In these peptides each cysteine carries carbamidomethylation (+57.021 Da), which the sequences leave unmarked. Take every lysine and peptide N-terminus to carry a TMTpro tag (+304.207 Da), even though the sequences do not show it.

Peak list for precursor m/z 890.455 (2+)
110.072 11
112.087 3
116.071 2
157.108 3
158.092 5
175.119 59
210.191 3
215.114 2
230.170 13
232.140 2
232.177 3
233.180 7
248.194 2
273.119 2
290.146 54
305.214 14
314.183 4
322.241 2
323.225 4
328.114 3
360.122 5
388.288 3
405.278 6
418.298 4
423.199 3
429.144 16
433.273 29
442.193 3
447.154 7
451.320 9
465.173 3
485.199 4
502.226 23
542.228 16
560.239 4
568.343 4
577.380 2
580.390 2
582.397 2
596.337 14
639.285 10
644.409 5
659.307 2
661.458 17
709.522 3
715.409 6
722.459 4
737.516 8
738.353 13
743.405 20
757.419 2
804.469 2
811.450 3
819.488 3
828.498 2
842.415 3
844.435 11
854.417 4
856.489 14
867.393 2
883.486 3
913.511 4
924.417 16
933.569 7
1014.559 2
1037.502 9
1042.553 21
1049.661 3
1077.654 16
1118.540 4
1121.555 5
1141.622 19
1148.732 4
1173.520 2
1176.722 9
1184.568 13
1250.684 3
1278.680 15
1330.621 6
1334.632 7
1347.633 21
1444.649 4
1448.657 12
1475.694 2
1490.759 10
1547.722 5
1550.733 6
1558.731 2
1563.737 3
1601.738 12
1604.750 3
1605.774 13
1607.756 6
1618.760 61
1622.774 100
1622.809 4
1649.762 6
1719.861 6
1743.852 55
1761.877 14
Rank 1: QYFIGEVHPDDR - near certain
Mods: only the fixed ones | Matched intensity: 45% | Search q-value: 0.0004 | Protein match: Cytochrome b5 type B (LOC103057694, A0A9F5N371) | Protein positions: 68-79 | Organism: Python bivittatus | Stretches of unproven order: P9-D10
Ions assigned:
175.12  y(1)
290.15  y(2)
502.23  y(4)
639.29  y(5)
738.35  y(6)
867.39  y(7)
924.42  y(8)
1037.50  y(9)
1184.57  y(10)
1347.63  y(11)
433.27  b(1)
596.34  b(2)
743.41  b(3)
856.49  b(4)
913.51  b(5)
1042.55  b(6)
1141.62  b(7)
1278.68  b(8)
1490.76  b(10)
1605.77  b(11)
157.11  y(1)-H2O
158.09  y(1)-NH3
273.12  y(2)-NH3
485.20  y(4)-NH3
405.28  a(1)
568.34  a(2)
715.41  a(3)
828.50  a(4)
1014.56  a(6)
1250.68  a(8)
328.11  internal-PDD
423.20  internal-GEVH
465.17  internal-HPDD
110.07  immonium H
112.09  immonium R-NH3
305.21  tag ion

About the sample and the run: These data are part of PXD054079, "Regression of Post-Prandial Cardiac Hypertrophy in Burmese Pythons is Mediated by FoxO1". Species: Python bivittatus. Experimental condition: material: heart ventricle tissue; mixed: pooled feeding timepoints (TMT multiplex). Protein cleavage by trypsin. Instrument for these spectra: Q Exactive HF-X. Fragments with a clear isotope pattern were recalculated as singly charged ions.